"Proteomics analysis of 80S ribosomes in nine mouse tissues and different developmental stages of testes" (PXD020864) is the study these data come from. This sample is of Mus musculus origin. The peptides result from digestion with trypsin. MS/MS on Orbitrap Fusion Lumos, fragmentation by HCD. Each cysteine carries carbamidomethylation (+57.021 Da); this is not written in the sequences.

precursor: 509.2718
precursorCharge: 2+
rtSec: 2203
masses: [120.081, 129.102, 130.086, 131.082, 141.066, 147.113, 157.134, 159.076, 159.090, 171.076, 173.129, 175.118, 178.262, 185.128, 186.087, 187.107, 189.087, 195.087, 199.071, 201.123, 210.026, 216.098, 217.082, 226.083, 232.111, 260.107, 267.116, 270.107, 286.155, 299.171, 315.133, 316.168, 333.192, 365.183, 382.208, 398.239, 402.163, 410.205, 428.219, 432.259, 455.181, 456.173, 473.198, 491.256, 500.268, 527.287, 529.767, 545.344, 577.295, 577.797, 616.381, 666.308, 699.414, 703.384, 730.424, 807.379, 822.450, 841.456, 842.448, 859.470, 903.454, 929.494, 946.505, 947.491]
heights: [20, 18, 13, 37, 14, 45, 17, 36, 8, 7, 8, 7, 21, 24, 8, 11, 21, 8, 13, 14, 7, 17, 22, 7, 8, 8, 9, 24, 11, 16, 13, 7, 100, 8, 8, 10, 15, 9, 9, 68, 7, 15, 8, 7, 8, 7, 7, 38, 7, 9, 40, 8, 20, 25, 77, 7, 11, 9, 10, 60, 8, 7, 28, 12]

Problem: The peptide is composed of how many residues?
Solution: It contains 9 residues.

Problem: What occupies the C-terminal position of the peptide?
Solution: Lysine, i.e. K.

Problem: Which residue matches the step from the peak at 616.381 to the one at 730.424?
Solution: The residue mass of asparagine (N) is 114.043, which matches the gap of 114.043.

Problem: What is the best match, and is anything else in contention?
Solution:
* ASENAIVWK, probability 99%

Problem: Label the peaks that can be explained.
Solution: y1 at 147.113; y2 at 333.192; y3 at 432.259; y4 at 545.344; y5 at 616.381; y6 at 730.424; y7 at 859.470; y8 at 946.505; b2 at 159.076; b4 at 402.163; b5 at 473.198; y1-H2O at 129.102; y1-NH3 at 130.086; y2-NH3 at 316.168; y7-H2O at 841.456; y7-NH3 at 842.448; b2-H2O at 141.066; b3-H2O at 270.107; b5-NH3 at 456.173; a2 at 131.082; precursor-H2O^2 at 500.268; int. AI-CO at 157.134; int. AI at 185.128; int. NA at 186.087; int. SE-CO at 189.087; int. SE-H2O at 199.071; int. SE at 217.082; int. VW at 286.155; int. NAI at 299.171; int. NAIV at 398.239; Imm-W at 159.090